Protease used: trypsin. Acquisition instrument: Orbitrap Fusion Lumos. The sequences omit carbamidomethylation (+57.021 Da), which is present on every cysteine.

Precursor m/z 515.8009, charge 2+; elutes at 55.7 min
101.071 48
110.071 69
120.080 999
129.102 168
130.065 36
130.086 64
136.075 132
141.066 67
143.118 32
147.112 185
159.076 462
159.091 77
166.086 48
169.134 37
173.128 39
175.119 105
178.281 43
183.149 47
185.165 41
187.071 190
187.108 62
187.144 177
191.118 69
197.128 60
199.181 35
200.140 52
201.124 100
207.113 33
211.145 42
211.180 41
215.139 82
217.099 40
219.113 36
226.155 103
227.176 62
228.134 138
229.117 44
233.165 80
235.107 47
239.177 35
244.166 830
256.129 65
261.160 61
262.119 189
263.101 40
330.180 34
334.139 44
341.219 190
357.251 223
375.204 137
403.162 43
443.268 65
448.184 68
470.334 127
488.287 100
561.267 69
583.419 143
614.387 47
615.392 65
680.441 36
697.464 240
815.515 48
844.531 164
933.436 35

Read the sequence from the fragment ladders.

With a charge of 2+, the precursor at m/z 515.8009 amounts to 1029.587 Da as a neutral molecule.

Take water plus a proton (19.018) as the start and read the y series from the C-terminus:
y1 147.112: +128.094 = K
y2 244.166: +97.054 = P
y3 357.251: +113.085 = L/I
y4 470.334: +113.083 = L/I
y5 583.419: +113.085 = L/I
y6 697.464: +114.045 = N
y7 844.531: +147.067 = F
How far from the last y ion to MH+? 186.06 = a gap that fits W, or A + D, or E + G (order open)

Beginning at a proton (1.007), read the b ions from the N-terminus:
b? 187.071: +186.064 = a gap that fits W, or A + D, or E + G (order open)
b? 334.139: +147.068 = F
b? 448.184: +114.045 = N
b? 561.267: +113.083 = L/I

Together the steps give [186.064 Da]FNLLLPK, with each open stretch written as its mass. Read L as L or I.

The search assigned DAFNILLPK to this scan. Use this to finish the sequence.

DA accounts for the 186.064 gap (calc. 186.064).
Whole peptide: calculated 1029.586 Da, measured 1029.587.

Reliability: confident, 99%
Matched peaks: 147.112 y(1), 244.166 y(2), 357.251 y(3), 470.334 y(4), 583.419 y(5), 697.464 y(6), 844.531 y(7), 187.071 b(2), 334.139 b(3), 448.184 b(4), 561.267 b(5), 129.102 y(1)-H2O, 130.086 y(1)-NH3, 226.155 y(2)-H2O, 680.441 y(6)-NH3, 159.076 a(2), 183.149 LP-CO internal, 191.118 AF-CO internal, 199.181 IL-CO internal, 200.140 NI-CO internal, 211.145 LP internal, 219.113 AF internal, 227.176 IL internal, 228.134 NI internal, 262.119 FN internal, 341.219 NIL internal, 375.204 FNI internal, 488.287 FNIL internal, 120.080 F immonium